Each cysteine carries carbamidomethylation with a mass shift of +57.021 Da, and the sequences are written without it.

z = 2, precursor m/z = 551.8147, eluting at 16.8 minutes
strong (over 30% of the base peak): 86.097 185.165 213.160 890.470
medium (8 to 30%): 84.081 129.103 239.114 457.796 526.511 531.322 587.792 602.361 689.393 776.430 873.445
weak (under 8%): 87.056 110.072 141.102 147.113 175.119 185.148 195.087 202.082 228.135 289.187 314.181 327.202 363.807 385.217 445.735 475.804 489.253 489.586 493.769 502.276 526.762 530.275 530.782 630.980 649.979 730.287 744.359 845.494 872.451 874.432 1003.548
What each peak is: y1 +K (147.113) | y3 +AA (289.187) | y4 +K(gg) (531.322) | y5 +A (602.361) | y6 +S (689.393) | y7 +S (776.430) | y8 +N (890.470) | y8²⁺ (445.735) | y9 +I (1003.548) | y9²⁺ (502.276) | b2 +VI (213.160) | b3 +N (327.202) | y1-H2O (129.103) | y8-H2O (872.451) | y8-NH3 (873.445) | y9-NH3²⁺ (493.769) | a2 (185.165) | int. NS (202.082) | int. IN (228.135) | int. AK(gg) (314.181) | int. AK(gg)A (385.217) | imm K-NH3 (84.081) | imm L/I (86.097) | imm N (87.056)
Leading candidate: VINSSAK(gg)AAK
Probability correct: 99%
Calculated mass: 1101.6142 Da
Share of listed intensity explained: 79%
Cleavages seen: 8 of 9
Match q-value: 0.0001
Organism: Mus musculus
Precursor neutral mass: 1101.615 Da
Residues the ladder does not order: none

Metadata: The sample derives from Mus musculus. Recorded for this sample: material: macrophages; treatment: lipopolysaccharide; extract: K-ε-GG ubiquitin remnant peptide enrichment. The peptides come from proteins digested with trypsin. Tandem mass spectra were obtained on Q Exactive by means of HCD fragmentation.